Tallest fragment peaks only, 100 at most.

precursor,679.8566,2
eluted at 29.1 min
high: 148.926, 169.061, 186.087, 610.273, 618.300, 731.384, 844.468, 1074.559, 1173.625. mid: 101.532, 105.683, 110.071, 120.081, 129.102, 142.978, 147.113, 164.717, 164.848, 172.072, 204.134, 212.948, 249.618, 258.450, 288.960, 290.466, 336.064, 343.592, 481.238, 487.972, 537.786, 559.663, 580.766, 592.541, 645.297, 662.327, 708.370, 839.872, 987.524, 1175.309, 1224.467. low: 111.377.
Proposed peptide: GQVSE(me)LLHNYGK (90%)
Molecular formula: C60H95N17O19
Monoisotopic mass: 1357.6990 Da
Precursor error: -0.3 ppm
Intensity explained: 53%
Backbone bonds with an ion: 9 of 11
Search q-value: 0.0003
Measured neutral mass: 1357.699 Da
Fragment ions: immonium H (110.07), y1-H2O (129.10), y1 (147.11), b2-NH3 (169.06), b2 (186.09), y2 (204.13), y4 (481.24), y9²⁺ (537.79), y5 (618.30), y6 (731.38), y7 (844.47), y8 (987.52), y9 (1074.56), y10 (1173.63)

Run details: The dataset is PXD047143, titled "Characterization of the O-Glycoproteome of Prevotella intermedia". The sample was obtained from Prevotella intermedia ATCC 25611 = DSM 20706. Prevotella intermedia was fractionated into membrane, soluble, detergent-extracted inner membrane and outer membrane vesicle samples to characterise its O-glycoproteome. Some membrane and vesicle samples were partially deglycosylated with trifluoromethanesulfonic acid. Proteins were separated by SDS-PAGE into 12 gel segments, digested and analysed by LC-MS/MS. Conditions of this sample: strain: ATCC 25611. Protease used: trypsin. Data were collected on Orbitrap Fusion Lumos.